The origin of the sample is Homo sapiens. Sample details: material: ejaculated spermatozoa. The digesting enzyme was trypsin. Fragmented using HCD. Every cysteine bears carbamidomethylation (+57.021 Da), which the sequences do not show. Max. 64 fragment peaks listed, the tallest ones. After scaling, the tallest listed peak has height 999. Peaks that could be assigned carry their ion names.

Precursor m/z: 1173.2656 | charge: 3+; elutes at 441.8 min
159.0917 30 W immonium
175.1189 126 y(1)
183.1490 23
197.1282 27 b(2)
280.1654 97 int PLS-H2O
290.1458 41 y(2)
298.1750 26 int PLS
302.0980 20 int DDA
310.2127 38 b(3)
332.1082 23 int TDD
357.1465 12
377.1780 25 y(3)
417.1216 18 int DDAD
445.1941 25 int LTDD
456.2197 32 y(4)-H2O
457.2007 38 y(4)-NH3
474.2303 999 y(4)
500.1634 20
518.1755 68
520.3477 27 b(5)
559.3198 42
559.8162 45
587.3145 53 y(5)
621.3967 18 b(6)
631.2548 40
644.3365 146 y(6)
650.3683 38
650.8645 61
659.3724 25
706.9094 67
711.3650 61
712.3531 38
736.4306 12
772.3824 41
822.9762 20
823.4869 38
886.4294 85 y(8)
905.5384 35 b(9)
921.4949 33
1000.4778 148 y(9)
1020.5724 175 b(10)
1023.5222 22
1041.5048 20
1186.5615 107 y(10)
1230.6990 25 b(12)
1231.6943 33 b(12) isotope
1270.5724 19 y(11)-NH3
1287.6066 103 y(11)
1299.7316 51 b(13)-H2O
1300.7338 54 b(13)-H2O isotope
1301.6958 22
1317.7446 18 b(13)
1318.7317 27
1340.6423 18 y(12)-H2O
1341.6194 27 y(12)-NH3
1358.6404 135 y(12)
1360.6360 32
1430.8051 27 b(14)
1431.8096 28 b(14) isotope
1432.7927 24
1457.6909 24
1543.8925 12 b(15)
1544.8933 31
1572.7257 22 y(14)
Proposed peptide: VPIPITNGLDPLSLLTDDADVATWNNQGLPSDR
Match confidence: very high, 99%
Calculated mass: 3516.7736 Da
Bonds covered: 22 of 32
Protein: Dynein axonemal heavy chain 17 (DNAH17, Q9UFH2)
Location: 3391-3423
Species: Homo sapiens